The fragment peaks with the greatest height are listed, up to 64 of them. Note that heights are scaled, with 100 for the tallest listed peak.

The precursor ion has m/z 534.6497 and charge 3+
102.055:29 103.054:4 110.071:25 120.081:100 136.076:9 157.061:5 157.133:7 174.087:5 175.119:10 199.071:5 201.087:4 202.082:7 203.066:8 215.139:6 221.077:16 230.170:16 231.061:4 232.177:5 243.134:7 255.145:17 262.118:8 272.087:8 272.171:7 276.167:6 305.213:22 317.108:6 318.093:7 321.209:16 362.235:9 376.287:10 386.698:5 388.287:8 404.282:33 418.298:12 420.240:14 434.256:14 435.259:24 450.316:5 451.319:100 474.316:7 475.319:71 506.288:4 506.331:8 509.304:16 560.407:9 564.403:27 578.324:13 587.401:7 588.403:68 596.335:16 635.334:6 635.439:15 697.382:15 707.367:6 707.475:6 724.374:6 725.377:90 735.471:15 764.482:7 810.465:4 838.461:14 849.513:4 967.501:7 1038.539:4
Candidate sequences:
1) (+304.21)-GFSEIEAIK(+304.21) [0.99]
Elemental formula: C61[13C]14H122N12[15N]4O21; Theoretical neutral mass: 1600.9322 Da; Precursor error: -3.0 ppm; Explained intensity: 49%; Cleavages seen: 8 of 8; Stretches of unproven order: none
Explained peaks: imm. E = 102.055, imm. F = 120.081, int(EA) = 201.087, int(EI-28) = 215.139, int(EI) = 243.134, intact tag = 305.213, b1 = 362.235, y1 = 451.319, b2 = 509.304, y2 = 564.403, b3-18 = 578.324, b3 = 596.335, y3 = 635.439, a4 = 697.382, b4-18 = 707.367, b4 = 725.377, y4 = 764.482, a5 = 810.465, b5 = 838.461, b6 = 967.501, b7 = 1038.539

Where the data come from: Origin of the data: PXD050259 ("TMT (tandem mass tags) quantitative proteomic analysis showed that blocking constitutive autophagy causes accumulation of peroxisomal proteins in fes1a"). Species: Arabidopsis thaliana. Protease: trypsin. For these measurements the instrument was Q Exactive HF and fragmentation was done by HCD.